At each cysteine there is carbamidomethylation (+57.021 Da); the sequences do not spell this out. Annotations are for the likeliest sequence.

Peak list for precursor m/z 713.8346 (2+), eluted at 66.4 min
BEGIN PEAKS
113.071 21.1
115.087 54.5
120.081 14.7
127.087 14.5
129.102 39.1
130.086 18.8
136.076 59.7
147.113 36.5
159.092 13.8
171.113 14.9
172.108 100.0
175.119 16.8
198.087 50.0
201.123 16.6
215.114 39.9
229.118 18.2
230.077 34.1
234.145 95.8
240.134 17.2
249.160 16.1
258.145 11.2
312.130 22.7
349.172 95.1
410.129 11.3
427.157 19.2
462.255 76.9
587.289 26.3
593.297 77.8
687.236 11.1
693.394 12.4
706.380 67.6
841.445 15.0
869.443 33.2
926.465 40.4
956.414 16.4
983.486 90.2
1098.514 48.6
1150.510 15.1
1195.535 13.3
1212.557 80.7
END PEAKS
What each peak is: 147.113 is y1, 234.145 is y2, 349.172 is y3, 462.255 is y4, 593.297 is y5, 706.380 is y6, 869.443 is y7, 926.465 is y8, 983.486 is y9, 1098.514 is y10, 1212.557 is y11, 215.114 is b2, 129.102 is y1-H2O, 130.086 is y1-NH3, 1195.535 is y11-NH3, 198.087 is b2-NH3, 312.130 is b3-NH3, 427.157 is b4-NH3, 201.123 is internal-ID-CO, 229.118 is internal-ID, 230.077 is internal-ND, 136.076 is immonium Y
Candidate: GR[Deamidated]NDGGYLMIDSK 0.99
Chemical formula: C59H95N17O22S | Explained intensity: 73% | Bonds covered: 11 of 12 | From protein: Desmoglein-3 (DSG3, P32926) | Location: 428-440 | Species: Homo sapiens | Measured neutral mass: 1425.655 Da

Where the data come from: Organism of origin: Homo sapiens. Experimental condition: material: saliva; clinical group: healthy; fraction: 2. The fragmentation method was HCD.